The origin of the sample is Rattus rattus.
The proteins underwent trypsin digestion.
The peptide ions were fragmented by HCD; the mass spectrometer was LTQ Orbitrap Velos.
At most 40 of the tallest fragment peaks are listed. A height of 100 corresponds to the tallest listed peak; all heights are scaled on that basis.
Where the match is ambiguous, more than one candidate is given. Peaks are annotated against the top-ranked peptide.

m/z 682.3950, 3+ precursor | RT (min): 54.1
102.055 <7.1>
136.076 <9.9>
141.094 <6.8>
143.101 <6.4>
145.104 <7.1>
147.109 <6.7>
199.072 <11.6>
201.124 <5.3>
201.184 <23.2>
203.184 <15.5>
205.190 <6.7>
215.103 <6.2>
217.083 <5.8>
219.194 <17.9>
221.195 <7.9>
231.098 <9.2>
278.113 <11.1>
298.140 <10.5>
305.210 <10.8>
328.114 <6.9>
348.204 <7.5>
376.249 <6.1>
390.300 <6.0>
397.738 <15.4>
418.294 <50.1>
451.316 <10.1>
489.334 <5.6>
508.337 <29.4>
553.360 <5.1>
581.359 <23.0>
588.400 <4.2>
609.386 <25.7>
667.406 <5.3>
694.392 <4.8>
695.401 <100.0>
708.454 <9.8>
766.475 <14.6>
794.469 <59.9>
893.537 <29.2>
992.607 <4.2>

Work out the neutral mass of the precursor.
First m/z − 1.00728, then × 3: 2044.163 Da.

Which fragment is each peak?
695.401: b3, 794.469: b4, 418.294: b1, 508.337: y2, 893.537: b5, 609.386: y3, 581.359: b2, 766.475: a4, 199.072: int(DT-H2O), 278.113: int(YN), 305.210: cleaved tag, 451.316: y1, 136.076: immonium Y, 708.454: y4, 231.098: int(TE), 102.055: immonium E, 215.103: int(VD), 390.300: a1, 217.083: int(DT), 201.124: int(VT), 667.406: a3, 553.360: a2, 992.607: b6

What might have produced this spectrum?
[+304.2054]-LYNVVVDTEVTGK[+304.2054]
ID confidence: 0.99
Alternative assignments: nothing close

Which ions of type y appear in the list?
y1, y2, y3 and y4.

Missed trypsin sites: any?
None present.

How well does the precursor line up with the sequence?
-1.7 ppm, based on a calculated m/z of 682.3961.